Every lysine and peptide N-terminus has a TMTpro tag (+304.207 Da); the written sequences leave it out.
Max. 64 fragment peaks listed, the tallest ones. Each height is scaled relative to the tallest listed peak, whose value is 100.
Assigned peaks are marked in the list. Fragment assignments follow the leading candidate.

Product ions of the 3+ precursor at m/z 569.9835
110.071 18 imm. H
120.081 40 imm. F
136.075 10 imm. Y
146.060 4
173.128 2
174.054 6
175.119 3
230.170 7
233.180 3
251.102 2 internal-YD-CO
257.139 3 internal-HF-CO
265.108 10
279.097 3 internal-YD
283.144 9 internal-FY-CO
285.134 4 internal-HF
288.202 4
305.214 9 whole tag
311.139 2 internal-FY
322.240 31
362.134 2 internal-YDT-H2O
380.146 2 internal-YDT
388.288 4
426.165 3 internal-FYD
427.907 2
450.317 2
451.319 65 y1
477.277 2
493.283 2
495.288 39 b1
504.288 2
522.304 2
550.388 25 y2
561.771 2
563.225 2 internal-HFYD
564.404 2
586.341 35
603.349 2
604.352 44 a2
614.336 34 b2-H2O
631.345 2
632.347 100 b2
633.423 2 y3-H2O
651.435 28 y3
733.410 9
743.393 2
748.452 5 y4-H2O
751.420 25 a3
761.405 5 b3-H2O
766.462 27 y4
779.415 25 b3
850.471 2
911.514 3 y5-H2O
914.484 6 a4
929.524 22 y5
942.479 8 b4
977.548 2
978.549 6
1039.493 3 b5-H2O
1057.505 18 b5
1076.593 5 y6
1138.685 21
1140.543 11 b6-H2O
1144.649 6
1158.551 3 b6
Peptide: W(kyn)HFYDTVK
Reliability: 90%
Modified residues: oxidation to kynurenine on W1
Formula: C69[13C]14H120N14[15N]4O20
Calculated monoisotopic mass: 1706.9277 Da
Mass error: +0.5 ppm
Share of listed intensity explained: 78%
Protein's organism: Mus musculus

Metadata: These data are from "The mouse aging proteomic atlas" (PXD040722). Sample from Mus musculus. Experimental condition: strain: C57BL/6J; genotype: wild type; mixed in run: ages 6, 15, 24 and 30 months. The peptides come from proteins digested with trypsin. Measured on Orbitrap Fusion Lumos.